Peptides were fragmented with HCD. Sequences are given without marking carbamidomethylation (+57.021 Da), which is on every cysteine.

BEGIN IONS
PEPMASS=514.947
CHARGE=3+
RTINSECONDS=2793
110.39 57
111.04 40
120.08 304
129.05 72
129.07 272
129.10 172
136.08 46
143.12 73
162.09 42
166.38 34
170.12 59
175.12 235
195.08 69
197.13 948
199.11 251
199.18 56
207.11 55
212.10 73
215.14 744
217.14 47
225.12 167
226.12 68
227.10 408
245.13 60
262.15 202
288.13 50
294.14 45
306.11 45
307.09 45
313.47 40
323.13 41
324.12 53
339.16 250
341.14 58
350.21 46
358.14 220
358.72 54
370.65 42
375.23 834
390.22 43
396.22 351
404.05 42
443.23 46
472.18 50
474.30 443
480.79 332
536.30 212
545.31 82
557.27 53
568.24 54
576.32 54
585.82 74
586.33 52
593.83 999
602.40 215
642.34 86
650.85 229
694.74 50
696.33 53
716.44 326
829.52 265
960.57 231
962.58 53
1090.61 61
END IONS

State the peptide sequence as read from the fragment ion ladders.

At charge 3+, a precursor m/z of 514.947 gives a neutral mass of 1541.819 Da.

Series: y; read from: C-terminus; start: water plus a proton (19.018):
y1 175.12: +156.10 = R
y2 262.15: +87.03 = S
y3 375.23: +113.08 = L/I
y4 474.30: +99.07 = V
y5 602.40: +128.10 = K
y6 716.44: +114.04 = N
y7 829.52: +113.08 = L/I
y8 960.57: +131.05 = M
From the last y ion to the whole peptide (MH+): 582.26 = an unresolved gap

Partial sequence: [gap 582.26]MLNKVLSR. Leu and Ile weigh the same, so both are written L.

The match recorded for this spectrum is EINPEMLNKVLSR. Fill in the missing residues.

582.26 = EINPE (calculated 582.265)
Total: 1541.824 Da calculated, 1541.819 Da from the precursor.

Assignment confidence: near certain
Fragment matches:
  593.83 y10(2+)
  375.23 y3
  215.14 a2
  474.30 y4
  227.10 internal-PE
  396.22 y10(3+)
  480.79 y8(2+)
  716.44 y6
  829.52 y7
  199.11 internal-PE-28
  339.16 b3-18
  175.12 y1
  960.57 y8
  650.85 y11(2+)
  358.14 internal-PEM
  602.40 y5
  536.30 y9-18(2+)
  262.15 y2
  225.12 b2-18
  642.34 y11-17(2+)
  545.31 y9(2+)
  212.10 internal-NP
  245.13 y2-17
  341.14 internal-NPE
  358.72 y6(2+)
  350.21 y6-17(2+)
  323.13 internal-NPE-18